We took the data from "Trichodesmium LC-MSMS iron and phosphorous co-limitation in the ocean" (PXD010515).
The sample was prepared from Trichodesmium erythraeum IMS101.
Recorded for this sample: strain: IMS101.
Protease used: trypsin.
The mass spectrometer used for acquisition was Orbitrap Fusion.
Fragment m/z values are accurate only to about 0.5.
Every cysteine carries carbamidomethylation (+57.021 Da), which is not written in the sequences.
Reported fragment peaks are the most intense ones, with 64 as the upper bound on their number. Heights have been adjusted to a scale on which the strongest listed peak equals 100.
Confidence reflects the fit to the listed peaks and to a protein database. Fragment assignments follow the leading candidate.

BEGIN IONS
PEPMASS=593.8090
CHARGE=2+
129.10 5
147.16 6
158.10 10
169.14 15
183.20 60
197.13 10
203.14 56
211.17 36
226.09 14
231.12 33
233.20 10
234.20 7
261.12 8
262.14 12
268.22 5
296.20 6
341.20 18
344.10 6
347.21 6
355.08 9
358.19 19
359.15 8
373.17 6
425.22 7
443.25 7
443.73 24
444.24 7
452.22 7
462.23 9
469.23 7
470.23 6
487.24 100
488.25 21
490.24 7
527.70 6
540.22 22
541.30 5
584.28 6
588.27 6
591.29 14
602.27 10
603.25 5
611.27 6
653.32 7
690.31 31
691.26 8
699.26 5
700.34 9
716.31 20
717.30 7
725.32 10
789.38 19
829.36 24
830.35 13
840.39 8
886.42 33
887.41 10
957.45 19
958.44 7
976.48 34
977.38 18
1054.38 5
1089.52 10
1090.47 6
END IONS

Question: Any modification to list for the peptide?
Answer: None.

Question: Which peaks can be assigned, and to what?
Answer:
147.16,y1 +K
262.14,y2 +D
487.24,y4 +PQ
602.27,y5 +D
716.31,y6 +N
829.36,y7 +L
976.48,y8 +F
1089.52,y9 +L
211.17,b2 +PL
358.19,b3 +F
700.34,b6 +LND
129.10,y1-H2O
373.17,y3-NH3
469.23,y4-H2O
584.28,y5-H2O
699.26,y6-NH3
341.20,b3-NH3
183.20,a2
443.25,a4
488.25,y4 iso1
603.25,y5 iso1
717.30,y6 iso1
830.35,y7 iso1
977.38,y8 iso1
1090.47,y9 iso1

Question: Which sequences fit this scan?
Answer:
- PLFLNDPQDK	very high

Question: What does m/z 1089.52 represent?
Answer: m/z 1089.52 is y9: the last 9 residues (LFLNDPQDK), charge 1+.

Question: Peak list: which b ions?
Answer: b2, b3 and b6.